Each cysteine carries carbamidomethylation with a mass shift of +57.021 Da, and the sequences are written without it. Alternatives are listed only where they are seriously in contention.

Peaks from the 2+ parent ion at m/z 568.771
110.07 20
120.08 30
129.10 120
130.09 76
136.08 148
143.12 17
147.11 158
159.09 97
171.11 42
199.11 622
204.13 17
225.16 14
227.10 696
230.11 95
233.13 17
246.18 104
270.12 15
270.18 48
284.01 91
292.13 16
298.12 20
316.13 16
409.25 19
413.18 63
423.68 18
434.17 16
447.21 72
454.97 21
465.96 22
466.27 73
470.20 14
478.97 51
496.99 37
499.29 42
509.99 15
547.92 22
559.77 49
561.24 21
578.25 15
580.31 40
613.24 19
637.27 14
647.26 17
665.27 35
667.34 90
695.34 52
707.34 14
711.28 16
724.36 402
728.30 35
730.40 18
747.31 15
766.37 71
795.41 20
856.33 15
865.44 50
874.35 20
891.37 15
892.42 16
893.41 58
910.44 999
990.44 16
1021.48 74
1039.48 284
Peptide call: PEWGSNGYVK
How sure: high, 99%
Other candidates: none
PTMs: none; Monoisotopic mass: 1135.5298 Da; Share of listed intensity explained: 80%; Cleavages seen: 9 of 9; Neutral mass: 1135.527 Da; Order not fixed by the main ion series: none
Ions assigned:
129.10 → y1-H2O+
130.09 → y1-NH3+
136.08 → imm Y
147.11 → y1+
159.09 → imm W
199.11 → a2+
227.10 → b2+
246.18 → y2+
316.13 → internal GSNG
409.25 → y3+
413.18 → b3+
447.21 → y8-NH3++
466.27 → y4+
470.20 → b4+
559.77 → parent-H2O++
580.31 → y5+
667.34 → y6+
724.36 → y7+
728.30 → b7+
891.37 → b8+
893.41 → y8-NH3+
910.44 → y8+
990.44 → b9+
1021.48 → y9-H2O+
1039.48 → y9+

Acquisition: Sample source (organism): Homo sapiens. Fragmentation was done with HCD.